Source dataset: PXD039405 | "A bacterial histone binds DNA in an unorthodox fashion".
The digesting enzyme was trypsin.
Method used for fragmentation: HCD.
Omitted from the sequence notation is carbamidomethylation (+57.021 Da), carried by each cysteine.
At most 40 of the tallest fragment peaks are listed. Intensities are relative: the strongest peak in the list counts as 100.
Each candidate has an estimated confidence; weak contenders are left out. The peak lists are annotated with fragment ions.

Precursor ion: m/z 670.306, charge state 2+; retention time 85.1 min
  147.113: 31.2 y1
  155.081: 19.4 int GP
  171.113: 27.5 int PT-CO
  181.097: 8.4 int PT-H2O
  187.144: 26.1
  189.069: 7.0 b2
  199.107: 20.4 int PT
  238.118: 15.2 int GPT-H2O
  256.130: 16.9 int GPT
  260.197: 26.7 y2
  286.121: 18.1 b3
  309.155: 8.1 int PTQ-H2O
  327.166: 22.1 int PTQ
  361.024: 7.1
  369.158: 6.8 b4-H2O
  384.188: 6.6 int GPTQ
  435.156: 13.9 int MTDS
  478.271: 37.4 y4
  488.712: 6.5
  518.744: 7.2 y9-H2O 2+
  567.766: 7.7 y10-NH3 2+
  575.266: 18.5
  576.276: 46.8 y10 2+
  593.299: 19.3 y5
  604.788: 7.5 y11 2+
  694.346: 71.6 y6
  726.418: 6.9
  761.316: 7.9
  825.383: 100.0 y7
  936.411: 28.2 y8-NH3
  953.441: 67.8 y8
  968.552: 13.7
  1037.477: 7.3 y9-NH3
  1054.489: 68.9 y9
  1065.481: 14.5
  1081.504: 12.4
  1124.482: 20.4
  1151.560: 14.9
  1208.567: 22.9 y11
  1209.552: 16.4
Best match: MGPTQMTDSMIK
ID confidence: confident
Other possibilities: none found
PTMs: none
Calculated monoisotopic mass: 1338.5982 Da
Matched intensity: 82%
Observed mass: 1338.597 Da